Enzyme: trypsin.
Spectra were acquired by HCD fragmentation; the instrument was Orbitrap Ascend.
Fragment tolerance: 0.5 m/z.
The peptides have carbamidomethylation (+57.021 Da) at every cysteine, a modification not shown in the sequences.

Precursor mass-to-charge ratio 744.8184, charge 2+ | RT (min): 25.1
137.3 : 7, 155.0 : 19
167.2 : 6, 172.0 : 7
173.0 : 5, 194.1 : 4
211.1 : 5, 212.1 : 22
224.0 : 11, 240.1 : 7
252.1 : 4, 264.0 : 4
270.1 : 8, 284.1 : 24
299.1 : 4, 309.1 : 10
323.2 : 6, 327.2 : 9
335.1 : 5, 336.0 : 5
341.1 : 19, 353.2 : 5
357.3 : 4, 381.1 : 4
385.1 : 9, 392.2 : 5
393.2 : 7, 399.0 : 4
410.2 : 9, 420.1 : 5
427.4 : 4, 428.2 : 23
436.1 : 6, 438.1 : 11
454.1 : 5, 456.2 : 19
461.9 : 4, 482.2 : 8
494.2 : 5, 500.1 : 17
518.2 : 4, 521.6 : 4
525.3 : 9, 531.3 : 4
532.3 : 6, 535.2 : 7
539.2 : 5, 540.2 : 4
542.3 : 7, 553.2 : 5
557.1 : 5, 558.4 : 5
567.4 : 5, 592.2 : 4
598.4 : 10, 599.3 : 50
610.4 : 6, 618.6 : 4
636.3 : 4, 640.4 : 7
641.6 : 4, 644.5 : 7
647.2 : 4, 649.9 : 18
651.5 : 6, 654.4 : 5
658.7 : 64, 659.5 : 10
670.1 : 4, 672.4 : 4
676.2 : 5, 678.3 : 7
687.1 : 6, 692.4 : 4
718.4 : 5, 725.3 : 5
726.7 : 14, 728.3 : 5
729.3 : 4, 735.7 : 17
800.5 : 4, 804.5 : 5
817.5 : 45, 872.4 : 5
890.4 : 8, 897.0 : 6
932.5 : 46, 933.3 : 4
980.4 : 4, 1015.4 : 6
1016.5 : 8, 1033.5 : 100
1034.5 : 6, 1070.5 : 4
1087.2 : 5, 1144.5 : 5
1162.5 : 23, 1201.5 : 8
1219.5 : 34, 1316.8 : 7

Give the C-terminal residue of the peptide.
K = lysine.

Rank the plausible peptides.
DGPGETDAFGNSEGK[Label:13C(6)15N(2)]
Est. probability: 99%
Other candidates: none

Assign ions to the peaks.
[(1033.5, "y10"), (658.7, "y13++"), (599.3, "y6"), (932.5, "y9"), (817.5, "y8"), (1219.5, "y12"), (428.2, "y4"), (1162.5, "y11"), (212.1, "y2"), (341.1, "y3"), (456.2, "b5"), (155.0, "y1 or b2-H2O"), (649.9, "y13-H2O++"), (735.7, "parent-H2O++"), (438.1, "b5-H2O"), (309.1, "b4-H2O"), (525.3, "y5-NH3"), (410.2, "y4-H2O"), (327.2, "b4"), (1016.5, "y10-NH3"), (890.4, "b9"), (270.1, "b3"), (1201.5, "y12-H2O"), (542.3, "y5"), (1034.5, "y10 iso1"), (323.2, "y3-H2O"), (1015.4, "y10-H2O"), (1144.5, "y11-H2O"), (725.3, "b8-H2O"), (728.3, "y7-H2O"), (872.4, "b9-H2O"), (539.2, "b6-H2O"), (557.1, "b6"), (299.1, "a4"), (933.3, "y9 iso1"), (252.1, "b3-H2O"), (800.5, "y8-NH3"), (672.4, "b7")]

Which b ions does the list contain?
b3, b4, b5, b6, b7 and b9.

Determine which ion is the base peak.
m/z 1033.5 corresponds to y10, i.e. the last 10 residues (TDAFGNSEGK), charge 1+.